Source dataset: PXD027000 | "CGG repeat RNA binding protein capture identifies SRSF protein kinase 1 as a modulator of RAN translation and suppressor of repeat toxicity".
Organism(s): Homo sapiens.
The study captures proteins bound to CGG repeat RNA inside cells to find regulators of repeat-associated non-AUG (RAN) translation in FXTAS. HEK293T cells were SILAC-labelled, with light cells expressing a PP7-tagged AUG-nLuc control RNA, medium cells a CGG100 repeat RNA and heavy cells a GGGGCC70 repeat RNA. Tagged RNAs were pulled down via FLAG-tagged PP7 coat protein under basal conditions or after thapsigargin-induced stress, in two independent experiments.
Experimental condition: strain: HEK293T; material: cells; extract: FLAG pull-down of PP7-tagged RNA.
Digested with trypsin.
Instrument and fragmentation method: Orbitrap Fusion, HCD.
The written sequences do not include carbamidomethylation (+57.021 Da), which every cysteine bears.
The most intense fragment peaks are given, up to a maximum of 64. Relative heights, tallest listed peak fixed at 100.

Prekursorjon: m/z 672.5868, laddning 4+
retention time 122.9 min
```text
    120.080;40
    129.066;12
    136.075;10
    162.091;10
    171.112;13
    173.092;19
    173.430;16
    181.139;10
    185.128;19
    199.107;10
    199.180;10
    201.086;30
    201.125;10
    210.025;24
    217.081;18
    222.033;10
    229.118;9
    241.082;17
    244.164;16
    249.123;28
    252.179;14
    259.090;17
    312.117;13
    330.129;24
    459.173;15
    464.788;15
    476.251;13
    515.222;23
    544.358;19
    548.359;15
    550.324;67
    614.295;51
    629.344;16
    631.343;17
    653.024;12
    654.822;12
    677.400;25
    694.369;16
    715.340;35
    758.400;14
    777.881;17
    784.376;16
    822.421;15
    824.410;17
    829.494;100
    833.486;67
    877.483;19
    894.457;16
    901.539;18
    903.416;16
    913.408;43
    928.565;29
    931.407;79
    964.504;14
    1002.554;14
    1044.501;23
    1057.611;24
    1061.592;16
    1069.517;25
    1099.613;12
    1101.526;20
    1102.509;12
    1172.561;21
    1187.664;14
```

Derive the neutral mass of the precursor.
Result 2686.318 Da; calc: (m/z − 1.00728) × 4.

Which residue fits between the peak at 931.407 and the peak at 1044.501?
The residue matching the gap of 113.094 is leucine or isoleucine (L/I), residue mass 113.084.

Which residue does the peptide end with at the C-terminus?
Arginine, R.

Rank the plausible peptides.
1) TFEHVTSEIGAEEAEEVGVEHLLR[+6.0201], probability 0.99

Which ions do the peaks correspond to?
120.080,imm(F)
129.066,int GA
171.112,int IG
173.092,int AE-CO
181.139,y1
201.086,int AE
201.125,int VT
217.081,int SE
229.118,int EV
241.082,int EE-H2O
249.123,b2
259.090,int EE
312.117,int AEE-H2O
330.129,int AEE
459.173,int EEAE
464.788,y8²⁺
515.222,b4
544.358,y4
614.295,b5
629.344,y11²⁺
715.340,b6
758.400,y13²⁺
784.376,b7-H2O
822.421,y15²⁺
829.494,y7
903.416,a8
913.408,b8-H2O
928.565,y8
931.407,b8
1044.501,b9
1057.611,y9
1101.526,b10
1172.561,b11